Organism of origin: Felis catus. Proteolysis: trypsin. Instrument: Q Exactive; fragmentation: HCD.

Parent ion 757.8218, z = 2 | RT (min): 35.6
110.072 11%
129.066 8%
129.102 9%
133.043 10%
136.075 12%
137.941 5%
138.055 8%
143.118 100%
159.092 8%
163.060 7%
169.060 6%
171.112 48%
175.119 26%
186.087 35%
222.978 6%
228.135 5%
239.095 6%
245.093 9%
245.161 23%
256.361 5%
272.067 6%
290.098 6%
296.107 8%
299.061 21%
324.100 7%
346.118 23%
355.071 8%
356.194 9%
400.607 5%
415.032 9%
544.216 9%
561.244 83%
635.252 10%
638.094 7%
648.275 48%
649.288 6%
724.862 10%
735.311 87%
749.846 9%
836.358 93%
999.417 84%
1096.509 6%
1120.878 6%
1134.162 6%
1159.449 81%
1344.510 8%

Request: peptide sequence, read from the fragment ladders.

Precursor m/z = 757.8218, charge = 2+, neutral mass = 1513.629 Da.

y ladder, read from the C-terminal end, beginning with water plus a proton (19.018):
y1 175.119: +156.101 = R
y ion 561.244: +386.125 = a gap of unknown composition
y ion 648.275: +87.031 = S
y ion 735.311: +87.036 = S
y ion 836.358: +101.047 = T
y ion 999.417: +163.059 = Y
y ion 1159.449: +160.032 = C(+57.02)
Delta mass, final y ion to intact peptide (MH+): 355.19 = a gap of unknown composition

b ladder from the N-terminus, baseline proton = 1.007:
b2 171.112: +170.105 = a gap that may be A + V, or G + L/I (this step gives no order)
b3 228.135: +57.023 = G
b4 356.194: +128.059 = Q

Combined: (170.105 Da)GQC[Carbamidomethyl]YTSS(386.125 Da)R. These steps give only the mass of each gap.

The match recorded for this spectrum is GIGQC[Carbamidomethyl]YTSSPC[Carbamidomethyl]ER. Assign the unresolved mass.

GI accounts for the 170.105 gap (calc. 170.106).
PC[Carbamidomethyl]E accounts for the 386.125 gap (calc. 386.126).
Its calculated mass is 1513.629 Da, and the precursor gives 1513.629.

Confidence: firm
Peak assignments: 133.043 imm C(cam) | 136.075 imm Y | 143.118 a2 | 171.112 b2 | 175.119 y1 | 186.087 internal-GQ | 228.135 b3 | 296.107 internal-C[Carbamidomethyl]Y-CO | 324.100 internal-C[Carbamidomethyl]Y | 346.118 internal-GQC[Carbamidomethyl] | 356.194 b4 | 544.216 y4-NH3 | 561.244 y4 | 635.252 y10-H2O(2+) | 648.275 y5 | 735.311 y6 | 836.358 y7 | 999.417 y8 | 1159.449 y9